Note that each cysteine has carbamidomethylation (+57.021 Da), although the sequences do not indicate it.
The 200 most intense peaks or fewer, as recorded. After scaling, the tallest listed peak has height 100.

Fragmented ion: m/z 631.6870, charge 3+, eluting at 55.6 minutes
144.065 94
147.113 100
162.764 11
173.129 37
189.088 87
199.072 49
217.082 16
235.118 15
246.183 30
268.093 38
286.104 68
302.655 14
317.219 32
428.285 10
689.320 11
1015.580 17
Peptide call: DTSLKVPHGEQGTIIAVK, 90%
Mods: none | Chemical formula: C83H141N23O27 | Monoisotopic mass: 1892.0367 Da | Explained intensity: 67% | Cleavages seen: 5 of 17 | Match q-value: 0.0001 | Neutral mass: 1892.039 Da
Fragment assignments:
147.113 y1
189.088 a2
199.072 b2-H2O
217.082 b2
235.118 PH internal
246.183 y2
286.104 b3-H2O
317.219 y3
428.285 SLKV internal
1015.580 y10

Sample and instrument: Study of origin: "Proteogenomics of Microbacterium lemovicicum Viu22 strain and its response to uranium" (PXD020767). Biological source: Microbacterium sp. LEw-1055. Recorded for this sample: strain: Viu22. enzyme=trypsin. Mass spectrometer used: Q Exactive HF.